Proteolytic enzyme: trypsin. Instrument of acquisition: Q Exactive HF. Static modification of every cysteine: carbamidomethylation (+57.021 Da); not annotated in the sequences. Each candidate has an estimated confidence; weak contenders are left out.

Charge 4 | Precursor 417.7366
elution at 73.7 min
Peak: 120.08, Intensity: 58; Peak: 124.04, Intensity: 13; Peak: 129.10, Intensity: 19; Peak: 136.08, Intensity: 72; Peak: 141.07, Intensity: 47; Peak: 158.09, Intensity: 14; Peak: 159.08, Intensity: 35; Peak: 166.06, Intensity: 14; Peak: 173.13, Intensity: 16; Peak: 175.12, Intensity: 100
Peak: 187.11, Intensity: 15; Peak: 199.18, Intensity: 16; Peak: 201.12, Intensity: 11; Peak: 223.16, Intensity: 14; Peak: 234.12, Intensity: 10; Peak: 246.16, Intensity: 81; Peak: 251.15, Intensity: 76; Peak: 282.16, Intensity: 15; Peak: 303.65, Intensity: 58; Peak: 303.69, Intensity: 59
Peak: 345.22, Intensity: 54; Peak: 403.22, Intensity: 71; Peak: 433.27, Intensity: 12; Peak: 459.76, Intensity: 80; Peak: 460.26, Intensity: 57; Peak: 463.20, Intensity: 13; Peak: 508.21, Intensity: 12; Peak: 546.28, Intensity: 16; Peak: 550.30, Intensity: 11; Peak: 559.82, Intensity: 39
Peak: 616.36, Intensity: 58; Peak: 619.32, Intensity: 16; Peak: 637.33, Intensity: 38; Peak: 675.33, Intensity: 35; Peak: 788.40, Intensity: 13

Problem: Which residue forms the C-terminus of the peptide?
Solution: Arginine [R].

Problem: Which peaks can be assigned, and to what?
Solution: {"175.12": "y1", "282.16": "y4²⁺", "403.22": "y6²⁺", "459.76": "y7²⁺", "559.82": "y9²⁺", "616.36": "y10²⁺", "550.30": "b5", "637.33": "b6", "158.09": "y1-NH3", "546.28": "y4-NH3", "675.33": "y5-NH3", "788.40": "y6-NH3", "619.32": "b6-H2O", "159.08": "a2", "173.13": "internal-LS-CO", "201.12": "internal-LS", "223.16": "internal-LH-CO", "251.15": "internal-LH"}

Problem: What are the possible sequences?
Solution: {"GELHLSILIETMRR": "almost certain, 99%"}

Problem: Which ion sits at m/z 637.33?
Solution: The peak at m/z 637.33 comes from b6, that is, the first 6 residues (GELHLS), charge 1+.